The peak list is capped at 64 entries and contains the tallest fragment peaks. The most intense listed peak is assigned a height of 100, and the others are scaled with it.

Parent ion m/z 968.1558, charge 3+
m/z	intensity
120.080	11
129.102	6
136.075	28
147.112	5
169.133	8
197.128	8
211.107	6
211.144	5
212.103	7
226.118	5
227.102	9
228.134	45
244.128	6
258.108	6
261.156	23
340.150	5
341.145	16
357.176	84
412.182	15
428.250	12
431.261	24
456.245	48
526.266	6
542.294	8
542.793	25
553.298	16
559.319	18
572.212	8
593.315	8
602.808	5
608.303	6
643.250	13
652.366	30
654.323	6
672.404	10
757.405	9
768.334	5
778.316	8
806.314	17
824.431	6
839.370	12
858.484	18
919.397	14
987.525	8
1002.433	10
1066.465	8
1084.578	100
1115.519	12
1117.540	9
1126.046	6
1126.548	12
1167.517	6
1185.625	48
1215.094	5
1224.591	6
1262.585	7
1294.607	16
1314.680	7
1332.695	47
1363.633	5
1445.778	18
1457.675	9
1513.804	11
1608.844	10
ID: VQEVPVPNEAC[Carbamidomethyl]AYLFTPEWLQGINK - 99%
PTMs: carbamidomethylation on C11; Precursor mass error: +2.9 ppm; Matched intensity: 85%; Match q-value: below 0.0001; Protein: Rho guanine nucleotide exchange factor 40 (ARHGEF40, Q8TER5); Location: 131-155; Order not fixed by the main ion series: V1-Q2, P7-A12, G22-I23
Peak labels:
120.08	imm F
129.10	y1-H2O+
136.08	imm Y
147.11	y1+
169.13	internal VP-CO
197.13	internal VP
211.11	b2-NH3+
212.10	internal PN
227.10	internal PE
228.13	b2+
244.13	y2-NH3+
258.11	internal QE
261.16	y2+
340.15	b3-NH3+
341.15	internal PNE
357.18	b3+
412.18	internal PNEA
428.25	a4+
431.26	y4+
456.25	b4+
526.27	internal PEWL
542.29	y5-NH3+
542.79	y9++
553.30	b5+
559.32	y5+
572.21	internal PNEAC[Carbamidomethyl]
593.32	y10++
608.30	internal PVPNEA
643.25	internal PNEAC[Carbamidomethyl]A
652.37	b6+
654.32	internal PEWLQ
672.40	y6+
858.48	y7+
987.53	y8+
1084.58	y9+
1117.54	y19-NH3++
1126.05	y19++
1126.55	y19++ isotope
1185.63	y10+
1215.09	y21-H2O++
1294.61	b12+
1314.68	y11-H2O+
1332.70	y11+
1445.78	y12+
1457.68	b13+
1608.84	y13+

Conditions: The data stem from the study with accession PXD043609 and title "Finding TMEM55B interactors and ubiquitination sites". The sample was sourced from Homo sapiens. The sample: strain: U2OS; material: cells; genotype: overexpression of TMEM55B-GFP; extract: GFP immunoprecipitation, gel bands. Enzyme: trypsin. Mass spectrometer Orbitrap Fusion Lumos, fragmentation HCD.